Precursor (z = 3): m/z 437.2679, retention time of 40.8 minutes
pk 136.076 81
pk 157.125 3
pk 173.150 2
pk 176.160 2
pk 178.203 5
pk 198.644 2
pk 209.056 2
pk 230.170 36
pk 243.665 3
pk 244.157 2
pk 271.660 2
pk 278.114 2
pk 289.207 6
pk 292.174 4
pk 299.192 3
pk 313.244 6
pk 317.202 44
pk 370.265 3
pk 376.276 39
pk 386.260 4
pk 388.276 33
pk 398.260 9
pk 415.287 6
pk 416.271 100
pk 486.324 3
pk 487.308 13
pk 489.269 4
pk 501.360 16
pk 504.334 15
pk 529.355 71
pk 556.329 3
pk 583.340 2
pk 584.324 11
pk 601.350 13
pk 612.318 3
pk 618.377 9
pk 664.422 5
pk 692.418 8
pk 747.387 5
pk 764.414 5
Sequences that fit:
1) [TMT6plex]-SVLYNQK[TMT6plex] | confident, 99%
Matched intensity: 87%
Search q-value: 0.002
Source protein: UDP-glucuronosyltransferase 2A3 (Ugt2a3, Q8BWQ1)
Explained peaks: 136.076: imm(Y), 230.170: intact tag, 244.157: y_2-NH3 2+, 278.114: int(YN), 289.207: a_1, 317.202: b_1, 376.276: y_1, 388.276: a_2, 398.260: b_2-H2O, 416.271: b_2, 486.324: y_2-H2O, 487.308: y_2-NH3, 501.360: a_3, 504.334: y_2, 529.355: b_3, 601.350: y_3-NH3, 618.377: y_3, 664.422: a_4, 692.418: b_4, 764.414: y_4-NH3

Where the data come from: The sample was sourced from Mus musculus. Sample conditions: run type: fraction series; material: liver; genotype: Hlcs floxed; time: 24 h fasted; tmt mix: eGFP-injected control and iCre-injected Hlcs liver knockout; fraction: 10. The protease used was trypsin. Instrument used: Orbitrap Fusion Lumos. Fragmentation used: HCD.